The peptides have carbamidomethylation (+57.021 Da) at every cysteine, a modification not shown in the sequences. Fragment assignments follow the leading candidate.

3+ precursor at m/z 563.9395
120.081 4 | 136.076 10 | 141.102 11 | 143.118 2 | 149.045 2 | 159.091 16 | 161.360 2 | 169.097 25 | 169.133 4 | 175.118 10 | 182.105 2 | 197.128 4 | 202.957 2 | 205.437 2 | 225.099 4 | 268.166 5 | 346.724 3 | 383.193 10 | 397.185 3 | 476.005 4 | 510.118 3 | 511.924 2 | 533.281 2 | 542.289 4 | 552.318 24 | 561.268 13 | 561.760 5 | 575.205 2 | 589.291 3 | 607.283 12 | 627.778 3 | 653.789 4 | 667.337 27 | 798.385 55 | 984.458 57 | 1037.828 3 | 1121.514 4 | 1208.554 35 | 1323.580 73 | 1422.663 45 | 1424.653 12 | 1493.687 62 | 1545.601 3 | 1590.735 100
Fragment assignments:
y1 +R	175.118
y4 +TYI	552.318
y5 +D	667.337
y6 +M	798.385
y7 +W	984.458
y8 +H	1121.514
y8^2+	561.268
y9 +S	1208.554
y10 +N(+0.98)	1323.580
y11 +V	1422.663
y12 +A	1493.687
y13 +P	1590.735
b2 +VP	197.128
b3 +A	268.166
y10-NH3^2+	653.789
a2	169.133
PA-CO internal	141.102
PA internal	169.097
SH internal	225.099
PAVN(+0.98) internal	383.193
PAVN(+0.98)SH internal	607.283
imm. Y	136.076
imm. W	159.091
Peptide call: VPAVN(+0.98)SHWMDTYIR
How sure: almost certain, 99%
Modifications: deamidation on N5 | Chemical formula: C76H112N20O22S | Theoretical neutral mass: 1688.7981 Da | Precursor mass error: -0.8 ppm | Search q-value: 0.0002 | Precursor neutral mass: 1688.797 Da

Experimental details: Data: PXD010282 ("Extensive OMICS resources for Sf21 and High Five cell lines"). The study covers Spodoptera frugiperda and Trichoplusia ni. Proteins were digested with trypsin. Charge deconvolution was applied to those fragments whose charge was readable.